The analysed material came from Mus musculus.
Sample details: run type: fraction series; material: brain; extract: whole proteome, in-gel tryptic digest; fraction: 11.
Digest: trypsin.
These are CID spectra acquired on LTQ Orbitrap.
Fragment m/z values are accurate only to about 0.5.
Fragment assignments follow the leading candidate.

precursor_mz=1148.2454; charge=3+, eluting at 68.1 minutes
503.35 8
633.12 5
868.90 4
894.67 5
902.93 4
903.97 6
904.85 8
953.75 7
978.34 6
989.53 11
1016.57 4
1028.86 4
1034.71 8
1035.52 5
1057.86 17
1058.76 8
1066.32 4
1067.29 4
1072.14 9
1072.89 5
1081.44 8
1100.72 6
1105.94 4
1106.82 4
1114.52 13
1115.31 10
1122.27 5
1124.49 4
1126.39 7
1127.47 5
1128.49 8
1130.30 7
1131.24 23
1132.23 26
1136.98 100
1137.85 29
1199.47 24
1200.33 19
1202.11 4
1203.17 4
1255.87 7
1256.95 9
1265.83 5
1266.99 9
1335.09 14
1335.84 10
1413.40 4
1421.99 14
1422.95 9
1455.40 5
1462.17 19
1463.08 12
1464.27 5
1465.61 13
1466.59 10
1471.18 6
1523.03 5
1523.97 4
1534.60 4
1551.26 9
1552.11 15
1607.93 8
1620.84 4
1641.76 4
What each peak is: y5 (503.35) | y10 (1136.98) | y16^2 (903.97) | y17^2 +V (953.75) | y19^2 +HA (1057.86) | y20^2 +I (1114.52) | y23^2 +IGL (1255.87) | y25^2 +GT (1335.09) | y26^2 +C[Propionamide] (1421.99) | y27^2 +S (1465.61) | y29^2 +GN (1551.26) | y30^3 +I (1072.14) | b21-18^2 or b21-17^2 (1081.44) | y22^2 or b12-17 (1199.47) | b27-17^2 or b27-18^2 (1462.17) | y10+i (1137.85)
Ranking:
* QTIGNSC[Propionamide]GTIGLIHAVANNQDKLEFEDGSVLK: 0.85
Monoisotopic mass: 3441.7198 Da
Precursor mass error: -1.6 ppm
Explained intensity: 46%
Bonds covered: 12 of 31
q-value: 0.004
Protein match: Ubiquitin carboxyl-terminal hydrolase isozyme L1 (Uchl1, Q9R0P9)
Measured neutral mass: 3441.714 Da